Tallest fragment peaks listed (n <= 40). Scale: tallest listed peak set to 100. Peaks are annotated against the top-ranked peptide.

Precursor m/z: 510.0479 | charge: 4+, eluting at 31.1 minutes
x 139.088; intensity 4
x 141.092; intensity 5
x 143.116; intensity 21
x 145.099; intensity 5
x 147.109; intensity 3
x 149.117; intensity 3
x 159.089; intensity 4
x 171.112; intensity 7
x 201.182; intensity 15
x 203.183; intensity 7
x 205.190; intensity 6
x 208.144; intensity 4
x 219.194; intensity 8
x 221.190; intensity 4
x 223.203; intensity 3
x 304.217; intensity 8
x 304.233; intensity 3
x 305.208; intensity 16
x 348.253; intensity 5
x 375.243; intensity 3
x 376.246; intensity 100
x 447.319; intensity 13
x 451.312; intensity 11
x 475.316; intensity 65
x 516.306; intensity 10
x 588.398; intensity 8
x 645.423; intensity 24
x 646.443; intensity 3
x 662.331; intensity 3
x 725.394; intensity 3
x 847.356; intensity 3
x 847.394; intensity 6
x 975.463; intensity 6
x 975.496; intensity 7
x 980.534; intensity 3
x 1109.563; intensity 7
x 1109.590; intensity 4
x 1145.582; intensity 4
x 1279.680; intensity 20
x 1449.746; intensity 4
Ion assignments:
m/z 143.116: int IG-CO
m/z 171.112: int IG
m/z 304.217: y2(2+)
m/z 348.253: a1
m/z 376.246: b1
m/z 447.319: a2
m/z 451.312: y1
m/z 475.316: b2
m/z 588.398: b3
m/z 645.423: b4
m/z 725.394: y10(2+)
m/z 980.534: y5
m/z 1109.563: y6
m/z 1279.680: y8
Candidate: (itraq8)-AVIGIGIEEEDRK(itraq8)
Match probability: 99%
Close rivals: none
Calculated mass: 2036.1727 Da; Error: -5.0 ppm; Bonds covered: 9 of 12; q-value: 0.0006; Protein match: Pre-mRNA-processing factor 6 (PRPF6, A0ABI7WRX2); Protein positions: 528-540; Precursor neutral mass: 2036.162 Da

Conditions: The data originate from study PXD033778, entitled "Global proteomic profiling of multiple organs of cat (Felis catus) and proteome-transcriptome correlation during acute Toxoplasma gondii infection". The sample under study is from Felis catus. Sample conditions: time: 7 days post-infection. Proteins were digested with trypsin. Acquired on TripleTOF 5600.